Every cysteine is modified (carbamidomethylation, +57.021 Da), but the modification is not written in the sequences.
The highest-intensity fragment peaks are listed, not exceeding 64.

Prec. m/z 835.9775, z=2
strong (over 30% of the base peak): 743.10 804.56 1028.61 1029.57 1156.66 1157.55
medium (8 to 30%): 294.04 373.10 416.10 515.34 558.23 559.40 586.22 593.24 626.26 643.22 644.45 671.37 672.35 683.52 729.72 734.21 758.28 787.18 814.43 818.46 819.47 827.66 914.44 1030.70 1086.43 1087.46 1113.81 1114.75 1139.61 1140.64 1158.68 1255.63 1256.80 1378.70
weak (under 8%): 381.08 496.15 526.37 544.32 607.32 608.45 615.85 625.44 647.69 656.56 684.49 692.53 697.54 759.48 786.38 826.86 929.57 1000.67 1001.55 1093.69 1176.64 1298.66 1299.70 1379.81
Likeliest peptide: VSTQVQPIFIGKPEK
Match probability: 0.99
Molecular formula: C77H127N19O22
Cleavages seen: 10 of 14
From protein: Acid sugar phosphatase (HNR31_002427, A0A7V9Z7S7)
Residues: 170-184
Organism: Thermaerobacillus caldiproteolyticus
Precursor neutral mass: 1669.940 Da
Fragment annotation:
mz,ion
373.10,y3
558.23,y5
671.37,y6
818.46,y7
1028.61,y9
1156.66,y10
1255.63,y11
692.53,y12^2
743.10,y13^2
786.38,y14^2
416.10,b4
515.34,b5
643.22,b6
1000.67,b9
1113.81,b10
1298.66,b12
914.44,y8-NH3
1139.61,y10-NH3
683.52,y12-H2O^2
625.44,b6-H2O
626.26,b6-NH3
1378.70,b13-NH3
826.86,parent-H2O^2
559.40,y5+i
672.35,y6+i
819.47,y7+i
1029.57,y9+i
1140.64,y10-NH3+i
1256.80,y11+i
1299.70,b12+i
1379.81,b13-NH3+i

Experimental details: Organism: Thermaerobacillus caldiproteolyticus. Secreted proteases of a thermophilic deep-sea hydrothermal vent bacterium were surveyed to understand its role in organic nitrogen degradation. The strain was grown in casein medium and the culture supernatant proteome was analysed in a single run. The proteins were cleaved with trypsin. Peptides were fragmented with CID and the spectra were recorded on LTQ Orbitrap Elite. The fragment scans are low resolution (about ±0.5 m/z).